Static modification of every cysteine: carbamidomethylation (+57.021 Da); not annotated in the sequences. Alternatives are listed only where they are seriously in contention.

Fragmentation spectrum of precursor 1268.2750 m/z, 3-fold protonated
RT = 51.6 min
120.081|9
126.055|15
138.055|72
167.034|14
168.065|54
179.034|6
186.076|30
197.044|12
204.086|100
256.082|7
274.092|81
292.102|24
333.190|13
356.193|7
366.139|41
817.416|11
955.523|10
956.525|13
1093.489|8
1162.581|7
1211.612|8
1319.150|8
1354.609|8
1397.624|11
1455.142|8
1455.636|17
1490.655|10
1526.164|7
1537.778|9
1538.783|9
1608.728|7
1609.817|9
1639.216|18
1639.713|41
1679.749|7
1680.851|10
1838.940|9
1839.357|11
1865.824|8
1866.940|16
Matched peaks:
y3 +SAR	333.190
y8	817.416
y23++	1211.612
b16	1608.728
b17 +A	1679.749
imm. F	120.081
Call: FGFSSPEAADSAVDVQAAERPPALCLPSDAQGLDSAR [60%]; none of these [40%]
Precursor neutral mass: 3801.803 Da

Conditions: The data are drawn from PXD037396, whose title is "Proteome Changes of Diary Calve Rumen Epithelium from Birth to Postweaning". This sample is of Bos taurus origin. Peptides were generated by digestion with trypsin. The instrument in this experiment was Q Exactive HF; ions were fragmented by HCD.